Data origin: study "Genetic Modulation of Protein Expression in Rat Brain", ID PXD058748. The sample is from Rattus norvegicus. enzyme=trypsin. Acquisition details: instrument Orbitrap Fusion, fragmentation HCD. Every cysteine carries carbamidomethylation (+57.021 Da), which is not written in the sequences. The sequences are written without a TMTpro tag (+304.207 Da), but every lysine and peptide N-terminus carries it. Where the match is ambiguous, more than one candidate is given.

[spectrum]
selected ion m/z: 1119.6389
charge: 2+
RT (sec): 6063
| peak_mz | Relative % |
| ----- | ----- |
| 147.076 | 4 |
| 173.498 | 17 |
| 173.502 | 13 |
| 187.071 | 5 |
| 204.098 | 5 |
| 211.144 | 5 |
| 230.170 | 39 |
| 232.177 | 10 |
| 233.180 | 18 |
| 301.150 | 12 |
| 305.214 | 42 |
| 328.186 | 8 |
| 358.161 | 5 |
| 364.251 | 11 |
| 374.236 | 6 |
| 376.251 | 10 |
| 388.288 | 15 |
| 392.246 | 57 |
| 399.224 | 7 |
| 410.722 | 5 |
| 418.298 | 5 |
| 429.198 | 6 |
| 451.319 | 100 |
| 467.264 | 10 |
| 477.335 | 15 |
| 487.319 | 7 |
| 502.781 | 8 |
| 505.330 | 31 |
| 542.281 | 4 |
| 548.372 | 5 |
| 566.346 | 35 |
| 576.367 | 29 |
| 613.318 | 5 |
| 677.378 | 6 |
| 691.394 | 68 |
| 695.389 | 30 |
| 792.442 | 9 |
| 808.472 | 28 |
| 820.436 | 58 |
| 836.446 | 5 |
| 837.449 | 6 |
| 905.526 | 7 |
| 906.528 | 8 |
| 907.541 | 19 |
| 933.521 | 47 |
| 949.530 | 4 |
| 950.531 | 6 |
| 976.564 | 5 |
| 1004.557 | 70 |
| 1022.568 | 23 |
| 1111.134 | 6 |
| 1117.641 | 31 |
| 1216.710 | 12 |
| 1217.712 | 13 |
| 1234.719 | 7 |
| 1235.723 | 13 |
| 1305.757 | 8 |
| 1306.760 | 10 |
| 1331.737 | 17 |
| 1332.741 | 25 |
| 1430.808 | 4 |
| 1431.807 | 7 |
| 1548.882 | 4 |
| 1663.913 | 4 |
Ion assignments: 451.319 y1 +K, 566.346 y2 +D, 695.389 y3 +E, 808.472 y4 +L, 907.541 y5 +V, 1022.568 y6 +D, 1234.719 y8 +LV, 1305.757 y9 +A, 392.246 b1 +S, 505.330 b2 +L, 576.367 b3 +A, 691.394 b4 +D, 820.436 b5 +E, 933.521 b6 +L, 1004.557 b7 +A, 1117.641 b8 +L, 1216.710 b9 +V, 1331.737 b10 +D, 1430.808 b11 +V, 677.378 y3-18, 487.319 b2-18, 364.251 a1, 477.335 a2, 548.372 a3, 792.442 a5, 905.526 a6, 976.564 a7, 1111.134 precursor-17(2+), 187.071 int. AD, 328.186 int. LVD, 358.161 int. DEL, 399.224 int. ALVD, 429.198 int. LADE, 305.214 tag ion, 1217.712 b9+i, 1306.760 y9+i, 1332.741 b10+i, 1431.807 b11+i
Peptide call: SLADELALVDVLEDK
Probability: 0.99
Formula: C87[13C]14H170N18[15N]4O33
Monoisotopic mass: 2237.2652 Da
Error: -0.9 ppm
Explained intensity: 78%
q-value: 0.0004
Organism: Rattus norvegicus
Neutral mass: 2237.263 Da
Residues whose order the peaks leave open: none